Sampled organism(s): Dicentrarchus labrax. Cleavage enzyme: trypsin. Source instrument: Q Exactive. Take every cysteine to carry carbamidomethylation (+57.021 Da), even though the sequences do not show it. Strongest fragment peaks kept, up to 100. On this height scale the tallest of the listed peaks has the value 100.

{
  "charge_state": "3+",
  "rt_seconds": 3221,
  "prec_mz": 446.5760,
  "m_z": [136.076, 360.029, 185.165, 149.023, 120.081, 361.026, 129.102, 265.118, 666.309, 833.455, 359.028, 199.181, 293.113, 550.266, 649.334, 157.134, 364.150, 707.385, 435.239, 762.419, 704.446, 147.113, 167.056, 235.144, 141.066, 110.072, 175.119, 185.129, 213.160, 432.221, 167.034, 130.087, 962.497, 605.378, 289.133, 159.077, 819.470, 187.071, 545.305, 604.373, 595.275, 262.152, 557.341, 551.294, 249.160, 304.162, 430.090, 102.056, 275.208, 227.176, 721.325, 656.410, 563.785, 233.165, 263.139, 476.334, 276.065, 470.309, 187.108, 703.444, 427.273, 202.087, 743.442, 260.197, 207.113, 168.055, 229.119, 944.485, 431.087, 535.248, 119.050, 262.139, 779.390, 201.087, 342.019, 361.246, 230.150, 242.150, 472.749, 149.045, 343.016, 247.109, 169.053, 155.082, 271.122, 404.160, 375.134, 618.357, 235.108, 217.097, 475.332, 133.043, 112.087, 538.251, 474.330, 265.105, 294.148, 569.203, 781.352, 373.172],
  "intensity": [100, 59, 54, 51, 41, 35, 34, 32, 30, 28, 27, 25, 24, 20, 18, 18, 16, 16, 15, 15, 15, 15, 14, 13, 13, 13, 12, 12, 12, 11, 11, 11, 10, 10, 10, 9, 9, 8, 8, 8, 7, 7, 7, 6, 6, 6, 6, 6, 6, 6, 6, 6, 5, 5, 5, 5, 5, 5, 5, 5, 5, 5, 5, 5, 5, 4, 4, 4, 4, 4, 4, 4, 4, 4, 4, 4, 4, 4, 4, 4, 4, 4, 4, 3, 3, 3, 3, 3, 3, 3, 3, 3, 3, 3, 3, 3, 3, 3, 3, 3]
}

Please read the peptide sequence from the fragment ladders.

Taking the precursor at m/z 446.5760 with its charge of 3+, we get a neutral mass of 1336.706 Da.

y ions read from the C-terminal end; the starting point is water plus a proton (19.018):
y1 147.113: +128.095 = K
y2 275.208: +128.095 = K
y3 435.239: +160.031 = C(+57.02)
y4 550.266: +115.027 = D
y5 649.334: +99.068 = V
y6 762.419: +113.085 = L/I
y7 833.455: +71.036 = A
y8 962.497: +129.042 = E
MH+ exceeds the last y ion by 375.22, corresponding to a gap that this step does not resolve

Sequence with mass gaps: {375.22}EALVDCKK. Each L may be isoleucine.

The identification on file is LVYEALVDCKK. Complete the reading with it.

Gap 375.22 -> LVY (375.216)
Its calculated mass is 1336.706 Da, and the precursor gives 1336.706.

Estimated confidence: 0.99
Peak annotations:
136.076 → imm. Y
185.165 → a2
129.102 → y1-H2O
833.455 → y7
550.266 → y4
649.334 → y5
364.150 → internal YEA
435.239 → y3
762.419 → y6
147.113 → y1
213.160 → b2
130.087 → y1-NH3
962.497 → y8
102.056 → imm. E
275.208 → y2
944.485 → y8-H2O
472.749 → y8-H2O++
404.160 → internal DCK
375.134 → internal VDC
133.043 → imm. C(cam)